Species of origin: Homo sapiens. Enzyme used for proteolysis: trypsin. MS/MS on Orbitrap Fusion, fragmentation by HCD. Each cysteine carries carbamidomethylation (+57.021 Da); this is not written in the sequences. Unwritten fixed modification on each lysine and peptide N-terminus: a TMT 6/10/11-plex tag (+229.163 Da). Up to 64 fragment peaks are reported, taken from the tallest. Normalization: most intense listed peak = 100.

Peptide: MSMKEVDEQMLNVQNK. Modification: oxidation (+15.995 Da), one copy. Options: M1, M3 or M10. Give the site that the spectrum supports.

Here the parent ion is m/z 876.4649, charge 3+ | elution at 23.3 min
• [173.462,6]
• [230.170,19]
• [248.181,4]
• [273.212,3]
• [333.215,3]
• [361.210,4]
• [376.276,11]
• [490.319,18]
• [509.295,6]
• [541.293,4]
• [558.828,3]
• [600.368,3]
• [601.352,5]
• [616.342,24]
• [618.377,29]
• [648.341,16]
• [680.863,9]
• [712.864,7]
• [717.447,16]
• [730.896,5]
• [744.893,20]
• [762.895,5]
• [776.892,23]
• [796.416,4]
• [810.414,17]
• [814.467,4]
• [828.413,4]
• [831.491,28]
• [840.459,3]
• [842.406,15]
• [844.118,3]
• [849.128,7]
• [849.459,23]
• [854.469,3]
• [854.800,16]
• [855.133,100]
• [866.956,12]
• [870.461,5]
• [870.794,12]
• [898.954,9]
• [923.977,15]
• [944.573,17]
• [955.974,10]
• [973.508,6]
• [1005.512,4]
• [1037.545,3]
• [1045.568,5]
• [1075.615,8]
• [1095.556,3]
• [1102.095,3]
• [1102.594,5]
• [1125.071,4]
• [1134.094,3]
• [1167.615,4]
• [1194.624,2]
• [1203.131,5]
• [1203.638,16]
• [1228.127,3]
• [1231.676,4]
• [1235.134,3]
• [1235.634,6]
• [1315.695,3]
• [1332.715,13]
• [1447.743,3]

The modification is placed on M3, which gives MSM[Oxidation]KEVDEQMLNVQNK. Ion evidence (b1 at 361.210 and y15^2+ at 1134.094) fits M3, not M1. Fits M3, not M10: b7^2+ at 648.341, b9^2+ at 776.892 and y9 at 1332.715.

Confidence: fairly confident
Interpreted peaks:
m/z 230.17: intact tag
m/z 333.22: a1
m/z 361.21: b1
m/z 376.28: y1
m/z 490.32: y2
m/z 541.29: b5^2+
m/z 600.37: y3-H2O
m/z 601.35: y3-NH3
m/z 618.38: y3
m/z 648.34: b7^2+
m/z 712.86: b8^2+
m/z 717.45: y4
m/z 776.89: b9^2+
m/z 814.47: y5-NH3
m/z 831.49: y5
m/z 842.41: b10^2+
m/z 855.13: p-CH4SO^3+
m/z 870.46: p-H2O^3+
m/z 870.79: p-NH3^3+
m/z 898.95: b11^2+
m/z 944.57: y6
m/z 955.97: b12^2+
m/z 1005.51: b13^2+
m/z 1075.62: y7
m/z 1102.10: y15-CH4SO^2+
m/z 1102.59: y15-CH4SO^2+ isotope
m/z 1134.09: y15^2+
m/z 1231.68: b7-CH4SO
m/z 1315.70: y9-NH3
m/z 1332.72: y9
m/z 1447.74: y10